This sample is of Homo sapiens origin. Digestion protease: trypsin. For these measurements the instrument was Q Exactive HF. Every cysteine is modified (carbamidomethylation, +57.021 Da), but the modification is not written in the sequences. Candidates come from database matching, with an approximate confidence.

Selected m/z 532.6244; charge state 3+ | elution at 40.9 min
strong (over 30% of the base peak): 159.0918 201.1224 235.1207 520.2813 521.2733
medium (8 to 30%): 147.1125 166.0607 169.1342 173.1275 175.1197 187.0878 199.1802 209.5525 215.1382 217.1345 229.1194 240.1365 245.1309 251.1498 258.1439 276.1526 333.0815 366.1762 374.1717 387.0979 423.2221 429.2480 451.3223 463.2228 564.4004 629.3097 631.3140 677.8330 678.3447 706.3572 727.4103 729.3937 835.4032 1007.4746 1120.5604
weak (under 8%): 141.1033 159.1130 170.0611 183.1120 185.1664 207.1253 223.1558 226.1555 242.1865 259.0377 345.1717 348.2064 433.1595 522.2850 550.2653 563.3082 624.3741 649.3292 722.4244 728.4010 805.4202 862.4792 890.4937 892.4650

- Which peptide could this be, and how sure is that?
  IKPHIDSVWPFEK - confident

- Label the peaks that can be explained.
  {"520.2813": "y4", "159.0918": "imm(W)", "706.3572": "y5", "258.1439": "y2-H2O", "147.1125": "y1", "276.1526": "y2", "374.1717": "int(PFE)", "1120.5604": "y9", "629.3097": "y10++", "1007.4746": "y8", "423.2221": "y3", "677.8330": "y11++", "366.1762": "int(HID)", "345.1717": "y5-NH3++", "892.4650": "y7", "649.3292": "int(PHIDSV)", "805.4202": "y6", "890.4937": "b8", "242.1865": "b2"}